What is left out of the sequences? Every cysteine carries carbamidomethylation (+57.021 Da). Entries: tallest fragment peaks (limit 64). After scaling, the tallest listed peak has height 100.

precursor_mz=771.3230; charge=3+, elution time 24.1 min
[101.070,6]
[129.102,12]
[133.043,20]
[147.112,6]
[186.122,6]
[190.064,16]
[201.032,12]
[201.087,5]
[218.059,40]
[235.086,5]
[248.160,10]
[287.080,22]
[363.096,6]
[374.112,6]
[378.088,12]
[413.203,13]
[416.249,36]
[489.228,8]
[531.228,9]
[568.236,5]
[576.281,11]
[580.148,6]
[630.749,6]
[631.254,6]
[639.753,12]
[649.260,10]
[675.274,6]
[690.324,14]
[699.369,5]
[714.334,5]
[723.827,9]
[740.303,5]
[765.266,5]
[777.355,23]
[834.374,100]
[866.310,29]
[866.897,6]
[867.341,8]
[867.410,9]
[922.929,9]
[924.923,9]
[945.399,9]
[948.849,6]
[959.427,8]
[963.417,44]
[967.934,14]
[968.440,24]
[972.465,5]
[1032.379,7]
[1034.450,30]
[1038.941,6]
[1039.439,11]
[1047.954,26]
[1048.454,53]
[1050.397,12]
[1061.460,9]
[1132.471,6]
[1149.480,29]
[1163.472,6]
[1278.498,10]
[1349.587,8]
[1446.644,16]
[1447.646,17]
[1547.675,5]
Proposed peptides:
  GCCSDGKTPSLDAEGSNCPATK (confidence 0.99)
Chemical formula: C89H146N28O38S3
Monoisotopic mass: 2310.9515 Da
Intensity explained: 83%
Backbone bonds with an ion: 17 of 21
Protein: Agrin (AGRN, O00468)
Residues: 1111-1132
Organism: Homo sapiens
Precursor neutral mass: 2310.947 Da
Residues whose order the peaks leave open: G1-C2, S4-D5, G6-K7, P19-A20
Peak identities:
129.102 → y1-H2O
133.043 → immonium C(cam)
147.112 → y1
186.122 → int GK
190.064 → a2
201.087 → int AE
218.059 → b2
248.160 → y2
363.096 → int CSD
378.088 → b3
413.203 → int PSLD
416.249 → y4
576.281 → y5
580.148 → b5
630.749 → b12-H2O^2
631.254 → b12-H2O^2 M+1
639.753 → b12^2
675.274 → b13^2
690.324 → y6
723.827 → y14^2
765.266 → b7
777.355 → y7
834.374 → y8
866.310 → b8
866.897 → y17^2
945.399 → y9-H2O
948.849 → b18^2
959.427 → y19-NH3^2
963.417 → y9
967.934 → y19^2
968.440 → y19^2 M+1
1032.379 → b10-H2O
1034.450 → y10
1038.941 → y20-H2O^2
1039.439 → y20-NH3^2
1047.954 → y20^2
1048.454 → y20^2 M+1
1050.397 → b10
1149.480 → y11
1163.472 → b11
1278.498 → b12
1349.587 → y13
1446.644 → y14
1447.646 → y14 M+1
1547.675 → y15

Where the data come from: Species of origin: Homo sapiens. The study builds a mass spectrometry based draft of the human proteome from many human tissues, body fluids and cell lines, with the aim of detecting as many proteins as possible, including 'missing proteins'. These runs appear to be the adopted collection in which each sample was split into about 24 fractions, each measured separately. How were the ions fragmented? By HCD.